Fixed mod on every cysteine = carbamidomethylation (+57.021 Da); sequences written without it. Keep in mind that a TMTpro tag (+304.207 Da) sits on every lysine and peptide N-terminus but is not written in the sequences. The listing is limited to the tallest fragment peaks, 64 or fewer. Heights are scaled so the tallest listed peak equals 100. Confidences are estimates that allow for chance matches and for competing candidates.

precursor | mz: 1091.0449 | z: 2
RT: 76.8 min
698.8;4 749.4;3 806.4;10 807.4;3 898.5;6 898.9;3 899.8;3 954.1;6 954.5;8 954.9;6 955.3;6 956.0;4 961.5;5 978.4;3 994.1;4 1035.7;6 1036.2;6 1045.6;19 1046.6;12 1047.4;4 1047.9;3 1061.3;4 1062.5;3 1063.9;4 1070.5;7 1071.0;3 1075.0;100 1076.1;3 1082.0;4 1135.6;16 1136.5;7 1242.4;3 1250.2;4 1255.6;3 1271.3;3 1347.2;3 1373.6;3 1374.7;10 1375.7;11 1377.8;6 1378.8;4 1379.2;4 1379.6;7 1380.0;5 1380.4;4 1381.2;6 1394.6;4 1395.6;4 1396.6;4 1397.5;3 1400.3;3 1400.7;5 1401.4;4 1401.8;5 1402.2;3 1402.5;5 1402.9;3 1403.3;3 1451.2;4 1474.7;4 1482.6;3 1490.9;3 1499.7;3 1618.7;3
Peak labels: -
Call: no reliable match

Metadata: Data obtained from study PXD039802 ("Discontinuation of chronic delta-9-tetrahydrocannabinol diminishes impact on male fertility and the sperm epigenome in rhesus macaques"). Species sampled: Macaca mulatta. Recorded for this sample: run type: fraction series; material: seminal fluid; mixed conditions: pre-THC, moderate THC, heavy THC and post-discontinuation samples plus pooled reference. Digestion: trypsin. Instrument: Orbitrap Fusion. Fragment m/z values are accurate only to about 0.5.